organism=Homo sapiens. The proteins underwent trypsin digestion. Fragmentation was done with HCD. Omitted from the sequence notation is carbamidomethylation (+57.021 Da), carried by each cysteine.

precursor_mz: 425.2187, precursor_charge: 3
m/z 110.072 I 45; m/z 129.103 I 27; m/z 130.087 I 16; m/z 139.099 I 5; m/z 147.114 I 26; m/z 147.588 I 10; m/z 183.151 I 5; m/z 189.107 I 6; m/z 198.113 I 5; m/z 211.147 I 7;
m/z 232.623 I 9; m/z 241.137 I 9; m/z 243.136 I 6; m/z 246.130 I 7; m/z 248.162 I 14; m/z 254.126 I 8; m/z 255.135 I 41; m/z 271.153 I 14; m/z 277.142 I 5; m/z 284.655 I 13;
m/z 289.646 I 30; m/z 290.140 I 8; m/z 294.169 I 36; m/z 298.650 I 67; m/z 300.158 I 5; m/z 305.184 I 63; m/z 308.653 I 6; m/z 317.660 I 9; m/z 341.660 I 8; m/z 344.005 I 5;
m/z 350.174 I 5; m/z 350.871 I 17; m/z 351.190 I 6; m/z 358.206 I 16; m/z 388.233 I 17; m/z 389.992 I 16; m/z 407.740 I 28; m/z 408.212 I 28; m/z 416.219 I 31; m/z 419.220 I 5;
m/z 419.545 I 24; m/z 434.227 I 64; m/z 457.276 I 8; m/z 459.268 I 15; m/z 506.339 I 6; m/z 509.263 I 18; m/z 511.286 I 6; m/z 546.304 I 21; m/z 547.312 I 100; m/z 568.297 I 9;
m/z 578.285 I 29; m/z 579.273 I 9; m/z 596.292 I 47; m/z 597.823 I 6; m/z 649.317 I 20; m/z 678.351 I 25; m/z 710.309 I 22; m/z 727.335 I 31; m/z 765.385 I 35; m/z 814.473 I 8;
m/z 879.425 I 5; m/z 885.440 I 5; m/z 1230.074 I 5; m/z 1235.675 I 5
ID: RHTNSMLEGTK
Conf.: very strong
Modified residues: none; Formula: C51H88N18O18S; Theoretical neutral mass: 1272.6245 Da; Error: +7.7 ppm; Intensity explained: 72%; Bonds covered: 9 of 10; Taxon: Homo sapiens
Marked peaks: imm. H 110.072, y1-H2O 129.103, y1-NH3 130.087, y1 147.114, b2++ 147.588, b3-H2O++ 189.107, b3++ 198.113, int LE 243.136, b4-H2O++ 246.130, y2 248.162, b4++ 255.135, b2-NH3 277.142, b5-H2O++ 289.646, b5-NH3++ 290.140, b2 294.169, b5++ 298.650, int LEG 300.158, y3 305.184, y4-H2O 416.219, precursor-NH3+++ 419.545, y4 434.227, b4 509.263, y5 547.312, a5 568.297, b5-H2O 578.285, b5-NH3 579.273, b5 596.292, y6 678.351, b6-NH3 710.309, b6 727.335, y7 765.385, y8 879.425